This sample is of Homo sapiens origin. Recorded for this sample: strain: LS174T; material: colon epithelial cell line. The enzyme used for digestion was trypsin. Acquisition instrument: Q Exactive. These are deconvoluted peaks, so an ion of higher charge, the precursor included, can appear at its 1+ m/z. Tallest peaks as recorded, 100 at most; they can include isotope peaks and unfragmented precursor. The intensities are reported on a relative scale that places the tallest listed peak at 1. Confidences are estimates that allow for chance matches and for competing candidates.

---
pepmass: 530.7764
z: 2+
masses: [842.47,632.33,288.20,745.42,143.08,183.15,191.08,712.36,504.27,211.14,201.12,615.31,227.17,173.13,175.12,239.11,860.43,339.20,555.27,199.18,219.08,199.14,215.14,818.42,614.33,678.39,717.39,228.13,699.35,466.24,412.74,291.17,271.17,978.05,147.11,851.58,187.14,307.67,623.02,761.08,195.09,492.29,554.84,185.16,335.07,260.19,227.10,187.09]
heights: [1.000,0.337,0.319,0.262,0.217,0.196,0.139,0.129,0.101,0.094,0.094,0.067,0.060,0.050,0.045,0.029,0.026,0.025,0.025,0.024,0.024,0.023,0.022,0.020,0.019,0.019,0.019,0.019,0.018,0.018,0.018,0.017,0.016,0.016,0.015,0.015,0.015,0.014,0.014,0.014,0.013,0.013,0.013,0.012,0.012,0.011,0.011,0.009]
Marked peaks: 175.12: y1; 288.20: y2; 504.27: y4; 632.33: y5; 745.42: y6; 842.47: y7; 219.08: b2; 271.17: y2-17; 614.33: y5-18; 615.31: y5-17; 307.67: y5-18^2+; 412.74: y7-18^2+; 191.08: a2; 183.15: int(PL-28); 211.14: int(PL); 339.20: int(PLQ)
Top candidate: SMPLQTDLR (confidence 0.99)
Error: -0.0 ppm
Share of listed intensity explained: 73%
Cleavages seen: 6 of 8
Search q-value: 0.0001
Organism: Homo sapiens
Order not shown by the fragments: S1-M2, T6-D7